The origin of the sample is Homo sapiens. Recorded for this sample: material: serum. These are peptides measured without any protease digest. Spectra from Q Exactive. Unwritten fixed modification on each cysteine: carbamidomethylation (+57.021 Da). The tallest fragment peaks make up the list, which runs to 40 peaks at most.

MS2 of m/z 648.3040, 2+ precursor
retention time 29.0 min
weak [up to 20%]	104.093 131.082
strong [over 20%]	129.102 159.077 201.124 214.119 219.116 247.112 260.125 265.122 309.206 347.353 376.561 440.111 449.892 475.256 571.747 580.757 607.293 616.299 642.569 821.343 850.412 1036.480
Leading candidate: TGTGESKCPLM[+15.9949]V (prob. 90%)
Mods: oxidation on M11
Theoretical neutral mass: 1294.5897 Da
Precursor mass error: +2.9 ppm
Matched intensity: 66%
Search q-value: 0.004
Protein: Transthyretin (TTR, P02766)
Protein positions: 23-34
Species: Homo sapiens
Observed mass: 1294.593 Da
Residues whose order the peaks leave open: T1-G2, G4-E5, S6-C8, P9-L10, M11-V12
Peak assignments: a2 131.082 | b2 159.077 | y2-CH4SO 201.124 | y2-H2O 247.112 | b3 260.125 | y2 265.122 | y4 475.256 | b11-H2O^2+ 580.757 | parent-CH4SO^2+ 616.299 | b8 821.343 | y7 850.412 | y9 1036.480